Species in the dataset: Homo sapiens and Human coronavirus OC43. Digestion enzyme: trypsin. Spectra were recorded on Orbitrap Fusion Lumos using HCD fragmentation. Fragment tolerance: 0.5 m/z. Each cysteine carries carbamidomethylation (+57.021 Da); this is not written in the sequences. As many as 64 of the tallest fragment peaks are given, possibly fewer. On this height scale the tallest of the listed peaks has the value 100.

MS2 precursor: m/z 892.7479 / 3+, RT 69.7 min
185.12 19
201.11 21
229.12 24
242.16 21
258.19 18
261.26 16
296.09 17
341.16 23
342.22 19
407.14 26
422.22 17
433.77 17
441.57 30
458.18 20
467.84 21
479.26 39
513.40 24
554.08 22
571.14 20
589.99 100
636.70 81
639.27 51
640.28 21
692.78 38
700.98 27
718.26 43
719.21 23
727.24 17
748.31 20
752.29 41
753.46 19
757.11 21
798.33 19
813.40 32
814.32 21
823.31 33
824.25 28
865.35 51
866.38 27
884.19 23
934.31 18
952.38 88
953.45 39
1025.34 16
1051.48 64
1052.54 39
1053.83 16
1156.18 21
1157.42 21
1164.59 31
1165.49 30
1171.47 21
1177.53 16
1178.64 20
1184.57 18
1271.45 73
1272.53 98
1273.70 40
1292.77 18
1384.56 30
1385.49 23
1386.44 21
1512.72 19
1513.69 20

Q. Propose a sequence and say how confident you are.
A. RGEDLFM(ox)CMDIQLVEALCGFQK
P(correct): 99%

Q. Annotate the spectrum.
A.
258.19 y2-NH3
422.22 y3
458.18 b4
479.26 y4
513.40 b8++
571.14 b5
636.70 b10++
639.27 y5
640.28 y5 iso1
692.78 b11++
718.26 b6
719.21 b6 iso1
748.31 b12-NH3++ or b12-H2O++
752.29 y6
753.46 y6 iso1
757.11 b12++
813.40 b13++
823.31 y7
865.35 b7
866.38 b7 iso1
934.31 y8-H2O
952.38 y8
953.45 y8 iso1
1025.34 b8
1051.48 y9
1052.54 y9 iso1
1053.83 y17++
1164.59 y10
1271.45 b10
1292.77 y11
1384.56 b11
1385.49 b11 iso1
1512.72 b12
1513.69 b12 iso1

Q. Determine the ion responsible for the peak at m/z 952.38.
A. m/z 952.38 is due to y8, that is, the last 8 residues (EALCGFQK), charge 1+.

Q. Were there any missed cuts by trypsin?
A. missed=1; after R1.